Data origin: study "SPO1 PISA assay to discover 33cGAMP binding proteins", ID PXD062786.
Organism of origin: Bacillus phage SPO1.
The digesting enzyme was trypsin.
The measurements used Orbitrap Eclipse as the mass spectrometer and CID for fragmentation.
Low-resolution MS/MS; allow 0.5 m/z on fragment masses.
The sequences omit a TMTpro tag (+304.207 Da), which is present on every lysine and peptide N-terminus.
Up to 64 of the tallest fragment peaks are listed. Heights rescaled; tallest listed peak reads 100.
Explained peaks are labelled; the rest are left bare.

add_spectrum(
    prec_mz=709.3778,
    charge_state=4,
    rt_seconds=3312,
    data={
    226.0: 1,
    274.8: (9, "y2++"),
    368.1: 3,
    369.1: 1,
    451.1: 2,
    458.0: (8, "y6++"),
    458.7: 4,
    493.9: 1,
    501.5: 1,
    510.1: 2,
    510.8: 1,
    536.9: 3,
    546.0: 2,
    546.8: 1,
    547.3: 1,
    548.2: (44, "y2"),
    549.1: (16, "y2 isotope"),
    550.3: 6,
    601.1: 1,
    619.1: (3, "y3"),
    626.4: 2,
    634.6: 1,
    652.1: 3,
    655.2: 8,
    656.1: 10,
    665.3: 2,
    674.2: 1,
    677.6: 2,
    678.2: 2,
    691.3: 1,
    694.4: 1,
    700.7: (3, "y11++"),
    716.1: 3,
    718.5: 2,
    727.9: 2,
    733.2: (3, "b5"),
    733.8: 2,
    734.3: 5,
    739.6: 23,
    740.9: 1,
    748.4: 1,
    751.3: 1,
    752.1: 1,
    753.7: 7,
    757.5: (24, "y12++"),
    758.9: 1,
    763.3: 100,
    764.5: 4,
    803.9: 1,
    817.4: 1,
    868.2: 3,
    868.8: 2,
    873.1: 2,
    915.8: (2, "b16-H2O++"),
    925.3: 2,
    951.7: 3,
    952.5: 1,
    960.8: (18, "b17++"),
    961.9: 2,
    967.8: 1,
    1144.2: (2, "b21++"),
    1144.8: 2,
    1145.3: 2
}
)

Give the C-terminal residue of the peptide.
That is lysine (K).

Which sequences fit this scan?
GQATAANTATENAQTNAPQAAPK
Confidence: confident